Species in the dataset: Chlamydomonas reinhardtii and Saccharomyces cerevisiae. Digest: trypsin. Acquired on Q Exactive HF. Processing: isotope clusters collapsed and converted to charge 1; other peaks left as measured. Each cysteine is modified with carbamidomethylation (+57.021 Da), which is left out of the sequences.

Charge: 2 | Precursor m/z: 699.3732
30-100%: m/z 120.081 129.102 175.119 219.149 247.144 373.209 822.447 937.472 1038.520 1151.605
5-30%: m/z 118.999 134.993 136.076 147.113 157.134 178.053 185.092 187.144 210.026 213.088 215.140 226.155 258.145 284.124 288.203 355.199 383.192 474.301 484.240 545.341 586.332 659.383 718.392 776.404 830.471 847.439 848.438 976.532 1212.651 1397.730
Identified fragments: a2 at 219.149, y9 at 1038.520, y10 at 1151.605, imm F at 120.081, b2 at 247.144, y7 at 822.447, y8 at 937.472, y1 at 175.119, y2 at 288.203, y6 at 659.383, imm Y at 136.076, internal LT at 215.140, internal LT-CO at 187.144, y4 at 474.301, y5 at 545.341, internal ASV at 258.145
Top hit: FVLTDYNASVLR
ID confidence: 99%
Modifications: none | Chemical formula: C64H100N16O19 | Monoisotopic mass: 1396.7351 Da | Mass error: -2.3 ppm | Backbone bonds with an ion: 9 of 11 | Protein match: Histidine protein methyltransferase 1 (HPM1, P40481) | Position in protein: 189-200 | Precursor neutral mass: 1396.732 Da